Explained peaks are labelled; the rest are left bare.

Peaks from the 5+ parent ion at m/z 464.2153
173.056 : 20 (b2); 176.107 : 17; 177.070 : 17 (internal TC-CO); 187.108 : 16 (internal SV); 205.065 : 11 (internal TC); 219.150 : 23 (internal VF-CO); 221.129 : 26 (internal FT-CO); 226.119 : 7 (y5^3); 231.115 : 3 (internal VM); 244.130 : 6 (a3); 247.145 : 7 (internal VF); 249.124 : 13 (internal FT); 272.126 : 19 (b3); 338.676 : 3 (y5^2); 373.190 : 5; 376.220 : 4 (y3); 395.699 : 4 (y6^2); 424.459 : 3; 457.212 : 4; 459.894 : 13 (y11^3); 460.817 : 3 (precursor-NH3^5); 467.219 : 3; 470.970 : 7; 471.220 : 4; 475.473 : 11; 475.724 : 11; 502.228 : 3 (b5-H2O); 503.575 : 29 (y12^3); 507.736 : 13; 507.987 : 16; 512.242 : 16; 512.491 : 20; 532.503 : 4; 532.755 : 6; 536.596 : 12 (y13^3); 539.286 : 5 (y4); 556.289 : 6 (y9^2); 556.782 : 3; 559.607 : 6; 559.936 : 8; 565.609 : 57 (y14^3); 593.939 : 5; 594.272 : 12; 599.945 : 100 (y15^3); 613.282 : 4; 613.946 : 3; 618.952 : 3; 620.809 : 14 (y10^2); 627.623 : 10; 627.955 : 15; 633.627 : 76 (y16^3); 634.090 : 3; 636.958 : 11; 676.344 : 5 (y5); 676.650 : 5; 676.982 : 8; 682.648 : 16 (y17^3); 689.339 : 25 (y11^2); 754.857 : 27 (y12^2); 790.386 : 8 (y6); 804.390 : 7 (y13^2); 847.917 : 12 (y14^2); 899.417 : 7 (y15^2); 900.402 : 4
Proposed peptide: GDVFTCSVMHEALHNHYTQK
Match probability: 99%
Alternative assignments: none
PTMs: none
Elemental formula: C100H149N29O31S2
Theoretical neutral mass: 2316.0416 Da
Mass error: -0.6 ppm
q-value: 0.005
Neutral mass: 2316.040 Da

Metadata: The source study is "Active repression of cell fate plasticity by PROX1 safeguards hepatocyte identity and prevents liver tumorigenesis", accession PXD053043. The sample comes from Mus musculus. Sample conditions: strain: C57BL/6N; extract: nuclear lysate immunoprecipitation. Digestion protease: trypsin. Peptides were fragmented with HCD and the spectra were recorded on Orbitrap Exploris 480.